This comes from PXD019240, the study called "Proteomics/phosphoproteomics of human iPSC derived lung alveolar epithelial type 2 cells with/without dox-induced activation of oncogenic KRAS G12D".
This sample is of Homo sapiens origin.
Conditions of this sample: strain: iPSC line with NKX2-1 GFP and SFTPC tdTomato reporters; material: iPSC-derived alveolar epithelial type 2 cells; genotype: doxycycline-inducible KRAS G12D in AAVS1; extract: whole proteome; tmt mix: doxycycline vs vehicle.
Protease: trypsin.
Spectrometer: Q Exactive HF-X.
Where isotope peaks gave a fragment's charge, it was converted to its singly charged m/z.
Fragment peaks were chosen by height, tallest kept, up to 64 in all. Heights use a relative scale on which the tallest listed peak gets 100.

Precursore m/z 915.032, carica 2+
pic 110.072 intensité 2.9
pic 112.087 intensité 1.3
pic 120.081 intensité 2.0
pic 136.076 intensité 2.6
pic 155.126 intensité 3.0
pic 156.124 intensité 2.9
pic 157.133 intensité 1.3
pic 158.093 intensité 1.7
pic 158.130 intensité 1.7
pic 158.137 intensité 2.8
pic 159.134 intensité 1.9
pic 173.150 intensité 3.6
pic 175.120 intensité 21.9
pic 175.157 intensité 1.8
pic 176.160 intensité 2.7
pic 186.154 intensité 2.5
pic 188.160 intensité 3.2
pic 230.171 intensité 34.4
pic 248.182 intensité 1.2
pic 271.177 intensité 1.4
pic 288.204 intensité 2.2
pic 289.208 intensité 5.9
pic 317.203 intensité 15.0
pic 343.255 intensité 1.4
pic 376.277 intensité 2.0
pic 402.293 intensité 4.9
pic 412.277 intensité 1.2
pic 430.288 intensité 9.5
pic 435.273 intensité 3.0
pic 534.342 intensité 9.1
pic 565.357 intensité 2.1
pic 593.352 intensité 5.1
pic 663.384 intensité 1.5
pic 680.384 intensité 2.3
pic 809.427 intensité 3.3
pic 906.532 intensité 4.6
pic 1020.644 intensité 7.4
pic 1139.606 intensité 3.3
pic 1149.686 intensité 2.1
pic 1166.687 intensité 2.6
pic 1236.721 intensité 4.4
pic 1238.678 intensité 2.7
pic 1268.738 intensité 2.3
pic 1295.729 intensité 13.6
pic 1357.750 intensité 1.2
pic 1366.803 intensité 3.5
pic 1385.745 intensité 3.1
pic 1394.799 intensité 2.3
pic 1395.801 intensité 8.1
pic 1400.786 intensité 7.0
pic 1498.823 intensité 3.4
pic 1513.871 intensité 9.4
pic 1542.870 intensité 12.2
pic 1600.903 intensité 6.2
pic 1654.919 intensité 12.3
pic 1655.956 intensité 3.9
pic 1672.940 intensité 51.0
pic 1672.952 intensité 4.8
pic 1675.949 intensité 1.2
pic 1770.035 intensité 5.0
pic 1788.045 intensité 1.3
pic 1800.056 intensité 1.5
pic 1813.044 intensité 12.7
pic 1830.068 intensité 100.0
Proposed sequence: (tmt)-SLYSEK(tmt)EVFIR (confidence 99%)
Chemical formula: C79[13C]8H139N17[15N]2O23
Share of listed intensity explained: 36%
Bonds covered: 10 of 10
Organism: Homo sapiens
Neutral mass: 1828.049 Da
Peaks accounted for: 175.120 is y1, 288.204 is y2, 435.273 is y3, 534.342 is y4, 663.384 is y5, 1020.644 is y6, 1149.686 is y7, 1236.721 is y8, 317.203 is b1, 430.288 is b2, 593.352 is b3, 680.384 is b4, 809.427 is b5, 1166.687 is b6, 1295.729 is b7, 1394.799 is b8, 158.093 is y1-17, 271.177 is y2-17, 412.277 is b2-18, 289.208 is a1, 402.293 is a2, 565.357 is a3, 1366.803 is a8, 112.087 is immonium R-17, 120.081 is immonium F, 136.076 is immonium Y, 230.171 is whole tag